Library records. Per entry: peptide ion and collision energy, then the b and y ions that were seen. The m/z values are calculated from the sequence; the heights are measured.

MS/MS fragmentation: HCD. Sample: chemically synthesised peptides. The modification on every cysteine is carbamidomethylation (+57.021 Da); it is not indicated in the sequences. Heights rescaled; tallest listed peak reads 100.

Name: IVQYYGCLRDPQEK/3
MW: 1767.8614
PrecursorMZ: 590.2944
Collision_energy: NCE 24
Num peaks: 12
147.113 1 y(1)
213.160 35 b(2)
276.155 2 y(2)
341.218 14 b(3)
501.267 25 y(4)
504.282 2 b(4)
551.769 15 y(9)++
633.301 19 y(10)++
634.808 1 b(10)++
714.832 48 y(11)++
778.862 100 y(12)++
828.396 17 y(13)++

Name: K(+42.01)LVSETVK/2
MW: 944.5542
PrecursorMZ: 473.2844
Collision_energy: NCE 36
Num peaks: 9
147.113 33 y(1)
246.181 24 y(2)
284.197 34 b(2)
347.229 32 y(3)
383.265 16 b(3)
476.271 10 y(4)
563.304 55 y(5)
662.372 100 y(6)
775.456 35 y(7)

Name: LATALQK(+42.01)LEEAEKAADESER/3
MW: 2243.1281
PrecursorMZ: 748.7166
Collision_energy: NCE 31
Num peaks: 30
175.119 29 y(1)
185.128 25 b(2)
286.176 19 b(3)
357.213 9 b(4)
391.194 6 y(3)
453.220 6 y(8)++
470.297 2 b(5)
520.236 21 y(4)
553.260 6 y(10)++
617.781 6 y(11)++
635.263 9 y(5)
682.302 17 y(12)++
706.300 18 y(6)
738.844 31 y(13)++
768.461 2 b(7)
777.337 33 y(7)
823.897 100 y(14)++
887.926 47 y(15)++
905.432 18 y(8)
944.468 66 y(16)++
979.987 32 y(17)++
1030.511 54 y(18)++
1034.475 14 y(9)
1035.516 3 b(19)++
1066.029 13 y(19)++
1105.512 14 y(10)
1234.555 15 y(11)
1363.597 15 y(12)
1476.681 12 y(13)
1646.787 14 y(14)

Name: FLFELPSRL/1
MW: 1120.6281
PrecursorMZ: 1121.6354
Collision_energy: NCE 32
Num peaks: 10
261.160 50 b(2)
288.203 6 y(2)
408.228 31 b(3)
472.288 56 y(4)
537.271 52 b(4)
585.372 100 y(5)
650.355 7 b(5)
714.414 6 y(6)
861.483 9 y(7)
990.541 29 b(8)

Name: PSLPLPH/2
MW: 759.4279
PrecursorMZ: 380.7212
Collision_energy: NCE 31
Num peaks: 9
156.077 30 y(1)
185.092 22 b(2)
253.130 100 y(2)
298.176 8 b(3)
366.214 2 y(3)
395.229 5 b(4)
463.266 15 y(4)
576.350 3 y(5)
663.382 3 y(6)

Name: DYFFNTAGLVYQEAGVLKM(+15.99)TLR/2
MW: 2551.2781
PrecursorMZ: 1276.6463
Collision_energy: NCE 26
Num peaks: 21
175.119 67 y(1)
279.098 33 b(2)
426.166 67 b(3)
536.286 67 y(4)
573.234 33 b(4)
664.381 33 y(5)
777.465 100 y(6)
788.325 33 b(6)
847.469 33 y(15)++
882.987 33 y(16)++
916.384 33 b(8)
990.533 67 y(18)++
1004.592 67 y(9)
1029.468 67 b(9)
1064.067 67 y(19)++
1128.536 67 b(10)
1133.635 33 y(10)
1137.601 33 y(20)++
1219.133 67 y(21)++
1261.693 67 y(11)
1424.757 67 y(12)

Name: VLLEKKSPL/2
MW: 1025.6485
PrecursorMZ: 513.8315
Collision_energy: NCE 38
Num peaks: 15
132.102 2 y(1)
213.160 88 b(2)
229.155 100 y(2)
286.692 1 y(5)++
316.187 25 y(3)
326.244 6 b(3)
351.213 7 y(6)++
407.755 33 y(7)++
444.282 21 y(4)
464.297 21 y(8)++
572.377 21 y(5)
701.419 18 y(6)
798.508 4 b(7)
814.503 13 y(7)
927.587 2 y(8)

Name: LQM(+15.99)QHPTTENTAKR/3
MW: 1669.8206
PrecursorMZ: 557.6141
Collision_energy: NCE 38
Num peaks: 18
175.119 25 y(1)
242.150 16 b(2)
295.174 4 y(5)++
374.251 8 y(3)
389.185 3 b(3)
410.220 3 y(7)++
475.299 8 y(4)
509.270 33 y(9)++
577.799 12 y(10)++
589.342 18 y(5)
654.303 3 b(5)
715.346 16 y(12)++
718.384 14 y(6)
779.376 6 y(13)++
819.432 23 y(7)
920.480 20 y(8)
1017.532 100 y(9)
1154.591 10 y(10)

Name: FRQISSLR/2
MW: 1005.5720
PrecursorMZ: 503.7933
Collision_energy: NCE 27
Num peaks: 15
175.119 100 y(1)
273.163 3 b(4)++
288.203 4 y(2)
304.177 28 b(2)
375.235 5 y(3)
416.737 3 b(7)++
430.259 11 y(7)++
432.235 8 b(3)
462.267 35 y(4)
545.319 21 b(4)
575.351 27 y(5)
632.352 15 b(5)
703.410 91 y(6)
719.383 35 b(6)
832.468 77 b(7)

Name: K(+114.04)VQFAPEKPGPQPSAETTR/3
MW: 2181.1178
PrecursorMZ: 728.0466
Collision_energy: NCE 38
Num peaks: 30
175.119 5 y(1)
276.167 1 y(2)
342.214 7 b(2)
377.214 6 y(3)
381.193 3 y(7)++
470.272 8 b(3)
493.749 3 y(9)++
506.257 2 y(4)
522.259 2 y(10)++
570.786 20 y(11)++
577.294 3 y(5)
617.341 2 b(4)
634.833 14 y(12)++
664.326 5 y(6)
688.378 3 b(5)
699.355 1 y(13)++
747.881 14 y(14)++
761.379 44 y(7)
783.400 6 y(15)++
856.934 3 y(16)++
889.437 3 y(8)
920.963 2 y(17)++
970.497 1 y(18)++
986.490 11 y(9)
1043.512 16 y(10)
1140.564 100 y(11)
1268.659 4 y(12)
1397.702 3 y(13)
1494.755 9 y(14)
1565.792 1 y(15)

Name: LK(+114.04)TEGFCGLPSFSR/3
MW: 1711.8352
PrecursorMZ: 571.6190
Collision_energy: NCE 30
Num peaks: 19
175.119 1 y(1)
262.151 1 y(2)
297.156 23 y(5)++
356.229 1 b(2)
382.208 1 y(7)++
395.708 2 b(6)++
409.219 3 y(3)
496.251 9 y(4)
504.234 2 b(8)++
586.320 1 b(4)
593.304 100 y(5)
643.341 5 b(5)
706.388 2 y(6)
763.410 13 y(7)
790.409 7 b(6)
923.440 3 y(8)
950.440 1 b(7)
1007.461 19 b(8)
1120.546 3 b(9)